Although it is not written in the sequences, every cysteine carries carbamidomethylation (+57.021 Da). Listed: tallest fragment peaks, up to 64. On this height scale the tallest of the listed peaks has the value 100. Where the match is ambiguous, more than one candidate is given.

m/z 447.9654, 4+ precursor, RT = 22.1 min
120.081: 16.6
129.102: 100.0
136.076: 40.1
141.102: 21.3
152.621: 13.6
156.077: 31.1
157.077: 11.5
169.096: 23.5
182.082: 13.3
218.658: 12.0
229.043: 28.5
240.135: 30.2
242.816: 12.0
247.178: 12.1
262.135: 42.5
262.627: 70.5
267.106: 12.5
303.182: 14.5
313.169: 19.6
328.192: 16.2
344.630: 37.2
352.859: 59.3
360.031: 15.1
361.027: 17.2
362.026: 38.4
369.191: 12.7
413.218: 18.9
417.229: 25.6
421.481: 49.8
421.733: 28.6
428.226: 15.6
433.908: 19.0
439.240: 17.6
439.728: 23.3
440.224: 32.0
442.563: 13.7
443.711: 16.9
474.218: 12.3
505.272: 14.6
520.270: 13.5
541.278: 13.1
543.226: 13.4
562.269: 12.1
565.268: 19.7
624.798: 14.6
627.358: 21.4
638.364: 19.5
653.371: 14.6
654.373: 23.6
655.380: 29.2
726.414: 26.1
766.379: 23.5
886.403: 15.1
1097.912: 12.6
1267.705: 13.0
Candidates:
  KESESVDKVMDQKEH [0.90]
Modifications: none
Calculated mass: 1787.8360 Da
Mass error: -1.9 ppm
Matched intensity: 23%
Bond coverage: 6 of 14
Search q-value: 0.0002
Source protein: Heterogeneous nuclear ribonucleoprotein D0 (HNRNPD, Q14103)
Protein positions: 146-160
Order not fixed by the main ion series: K1-E4, S5-V6, D7-K8, V9-D11, K13-E14
Annotation: [(262.627, "y4-NH3²⁺"), (262.135, "y4-H2O²⁺"), (156.077, "y1"), (240.135, "b2-H2O"), (565.268, "y9²⁺"), (413.218, "y3"), (443.711, "y7²⁺"), (886.403, "y7"), (624.798, "b11²⁺"), (541.278, "y4"), (267.106, "y2-H2O"), (474.218, "b4")]

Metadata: Derived from Homo sapiens. The sample: material: frontal cortex; clinical group: Alzheimer's disease. Proteins were digested with Lys-N. Fragment spectra were generated by HCD and measured on Orbitrap Eclipse.